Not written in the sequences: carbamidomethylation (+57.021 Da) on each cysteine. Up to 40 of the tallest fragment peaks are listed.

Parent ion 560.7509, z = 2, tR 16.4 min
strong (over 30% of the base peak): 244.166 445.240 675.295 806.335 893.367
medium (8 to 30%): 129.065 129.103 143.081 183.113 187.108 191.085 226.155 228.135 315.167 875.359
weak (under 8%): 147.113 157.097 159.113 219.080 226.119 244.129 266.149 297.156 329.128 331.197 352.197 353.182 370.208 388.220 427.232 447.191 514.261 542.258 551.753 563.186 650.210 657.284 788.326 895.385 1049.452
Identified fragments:
* 147.113 = y1
* 244.166 = y2
* 331.197 = y3
* 388.220 = y4
* 445.240 = y5
* 675.295 = y7
* 806.335 = y8
* 893.367 = y9
* 447.191 = y9++
* 1049.452 = y11
* 129.065 = b2
* 228.135 = b3
* 315.167 = b4
* 129.103 = y1-H2O
* 226.155 = y2-H2O
* 370.208 = y4-H2O
* 427.232 = y5-H2O
* 542.258 = y6-H2O
* 657.284 = y7-H2O
* 788.326 = y8-H2O
* 875.359 = y9-H2O
* 297.156 = b4-H2O
* 551.753 = precursor-H2O++
* 157.097 = GV internal
* 159.113 = VS-CO internal
* 187.108 = VS internal
* 191.085 = SM-CO internal
* 219.080 = SM internal
* 226.119 = GVS-H2O internal
* 244.129 = GVS internal
Sequences that fit:
1) AGVSMDN(+0.98)GGSPK | 0.98
Modified residues: deamidation on N7; Calculated mass: 1119.4866 Da; Cleavages seen: 10 of 11; Source protein: FXYD domain-containing ion transport regulator (FXYD2, A0A8P0PAL3); Protein positions: 34-45; Taxon: Canis lupus; Precursor neutral mass: 1119.487 Da; Order not fixed by the main ion series: D6-N7

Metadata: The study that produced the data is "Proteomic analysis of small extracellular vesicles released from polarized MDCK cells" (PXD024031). Species: Canis lupus familiaris. Recorded for this sample: strain: MDCK; material: small extracellular vesicles (100,000 g pellet) from conditioned medium; medium: culture medium without fetal bovine serum. Proteolysis was carried out with trypsin. Mass spectrometer used: Q Exactive.